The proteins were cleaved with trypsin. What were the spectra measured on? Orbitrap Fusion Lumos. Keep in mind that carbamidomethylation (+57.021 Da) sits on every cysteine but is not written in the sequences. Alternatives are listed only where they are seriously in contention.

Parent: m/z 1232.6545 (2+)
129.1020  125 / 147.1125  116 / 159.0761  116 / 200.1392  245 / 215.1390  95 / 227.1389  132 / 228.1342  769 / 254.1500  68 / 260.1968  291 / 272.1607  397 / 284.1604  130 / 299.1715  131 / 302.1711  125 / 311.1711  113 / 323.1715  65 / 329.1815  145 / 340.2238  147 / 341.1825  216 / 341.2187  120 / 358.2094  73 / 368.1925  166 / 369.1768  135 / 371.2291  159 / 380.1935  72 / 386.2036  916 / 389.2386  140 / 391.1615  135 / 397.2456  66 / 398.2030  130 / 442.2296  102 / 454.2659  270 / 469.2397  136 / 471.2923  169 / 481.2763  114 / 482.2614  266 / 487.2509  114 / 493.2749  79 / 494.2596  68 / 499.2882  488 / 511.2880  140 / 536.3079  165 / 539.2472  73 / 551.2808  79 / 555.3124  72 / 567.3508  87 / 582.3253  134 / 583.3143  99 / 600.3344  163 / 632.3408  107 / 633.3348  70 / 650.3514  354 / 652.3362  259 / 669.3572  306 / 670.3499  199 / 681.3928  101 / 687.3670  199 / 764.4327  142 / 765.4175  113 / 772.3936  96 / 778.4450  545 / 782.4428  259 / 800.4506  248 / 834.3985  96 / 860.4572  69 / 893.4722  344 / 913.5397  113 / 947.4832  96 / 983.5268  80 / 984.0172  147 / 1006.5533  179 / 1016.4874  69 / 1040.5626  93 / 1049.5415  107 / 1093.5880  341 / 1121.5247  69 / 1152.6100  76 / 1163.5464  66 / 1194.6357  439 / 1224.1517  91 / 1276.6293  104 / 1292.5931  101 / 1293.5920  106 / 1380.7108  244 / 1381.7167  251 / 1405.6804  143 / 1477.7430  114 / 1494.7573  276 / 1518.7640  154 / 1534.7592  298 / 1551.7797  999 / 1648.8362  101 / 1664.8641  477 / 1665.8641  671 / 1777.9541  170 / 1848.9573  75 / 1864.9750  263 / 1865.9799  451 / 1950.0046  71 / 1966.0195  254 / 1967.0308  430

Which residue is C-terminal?
Lysine, i.e. K.

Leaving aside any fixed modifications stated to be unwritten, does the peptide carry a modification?
No, none to report.

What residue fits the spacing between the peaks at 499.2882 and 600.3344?
Between the peaks lies a gap of 101.0462, matching threonine (T), for which the residue mass is 101.0477.

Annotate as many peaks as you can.
y1-18 = 129.1020, y1 = 147.1125, b2 = 159.0761, internal IN-28 = 200.1392, internal IT = 215.1390, internal IN = 228.1342, b3-18 = 254.1500, y2 = 260.1968, b3 = 272.1607, internal ITS-18 = 284.1604, internal AIN = 299.1715, internal ITS = 302.1711, internal NIT-18 = 311.1711, internal NIT = 329.1815, internal INI = 341.2187, a4 = 358.2094, b4-18 = 368.1925, b4-17 = 369.1768, y3-18 = 371.2291, b4 = 386.2036, y3 = 389.2386, internal NFE = 391.1615, a5 = 471.2923, b5-18 = 481.2763, b5-17 = 482.2614, b5 = 499.2882, y4 = 536.3079, b6-18 = 582.3253, b6-17 = 583.3143, b6 = 600.3344, y5-18 = 632.3408, y5 = 650.3514, b7-18 = 669.3572, b7 = 687.3670, y6 = 778.4450, b8-18 = 782.4428, b8 = 800.4506, y7 = 893.4722, b9 = 913.5397, y8 = 1006.5533, y9 = 1093.5880, y10 = 1194.6357, prec-17^2 = 1224.1517, y11 = 1380.7108, y11 M+1 = 1381.7167, y12-17 = 1477.7430, y12 = 1494.7573, y13-17 = 1534.7592, y13 = 1551.7797, y14 = 1664.8641, y14 M+1 = 1665.8641, y15 = 1777.9541, y16 = 1864.9750, y16 M+1 = 1865.9799, y17 = 1966.0195, y17 M+1 = 1967.0308

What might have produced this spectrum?
1. SAINITSLLGNWTSLDKNFEIK (0.99)